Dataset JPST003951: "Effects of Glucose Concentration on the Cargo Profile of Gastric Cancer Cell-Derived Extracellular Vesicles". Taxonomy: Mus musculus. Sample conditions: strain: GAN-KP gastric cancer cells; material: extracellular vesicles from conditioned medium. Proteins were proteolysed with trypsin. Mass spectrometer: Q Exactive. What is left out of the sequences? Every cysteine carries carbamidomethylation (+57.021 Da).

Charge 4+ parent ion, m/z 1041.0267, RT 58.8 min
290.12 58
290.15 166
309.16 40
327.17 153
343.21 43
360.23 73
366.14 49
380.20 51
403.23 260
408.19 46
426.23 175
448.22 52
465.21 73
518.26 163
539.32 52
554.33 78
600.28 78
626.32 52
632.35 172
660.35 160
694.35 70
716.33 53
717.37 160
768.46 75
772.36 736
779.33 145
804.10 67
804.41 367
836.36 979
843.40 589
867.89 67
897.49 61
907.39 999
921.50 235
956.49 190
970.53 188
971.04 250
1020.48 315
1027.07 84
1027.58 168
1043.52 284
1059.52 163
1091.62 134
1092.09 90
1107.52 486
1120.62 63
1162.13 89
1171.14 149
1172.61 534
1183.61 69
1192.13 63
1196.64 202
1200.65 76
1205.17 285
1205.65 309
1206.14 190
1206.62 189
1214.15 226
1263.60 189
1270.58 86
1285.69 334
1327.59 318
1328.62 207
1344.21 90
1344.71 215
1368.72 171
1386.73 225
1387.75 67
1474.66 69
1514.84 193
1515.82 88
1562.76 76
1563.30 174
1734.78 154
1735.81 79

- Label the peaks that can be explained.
  y2 290.15
internal PTQ-H2O 309.16
internal PTQ 327.17
b3 360.23
y3 403.23
internal PYF 408.19
internal PTQV 426.23
internal PYFG 465.21
y4 518.26
internal PTQVL 539.32
a5 632.35
b5 660.35
b6 717.37
y7-CH4SO 772.36
y6 779.33
b7 804.41
y7 836.36
y8-CH4SO 843.40
y15 2+ 867.89
y8 907.39
b18 2+ 970.53
y9 1020.48
b19 2+ 1027.07
b19 2+ iso1 1027.58
b10 1059.52
y10 1107.52
b22-NH3 2+ 1162.13
b11 1172.61
b23 2+ 1214.15
y12-CH4SO 1263.60
y11 1270.58
b12 1285.69
y12 1327.59
b25 2+ 1344.21
b25 2+ iso1 1344.71
b13-H2O 1368.72
b13 1386.73
y13 1474.66
b14 1514.84
y15 1734.78

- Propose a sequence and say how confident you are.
  VFIYHGSPTGIITKPTQVLEGTSPYFGYSIAGNM(ox)DLDR
Certainty: firm
Other candidates: none

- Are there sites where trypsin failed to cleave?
  No missed cleavages.

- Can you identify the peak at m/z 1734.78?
  m/z 1734.78: y15, the last 15 residues (PYFGYSIAGNMDLDR), charge 1+.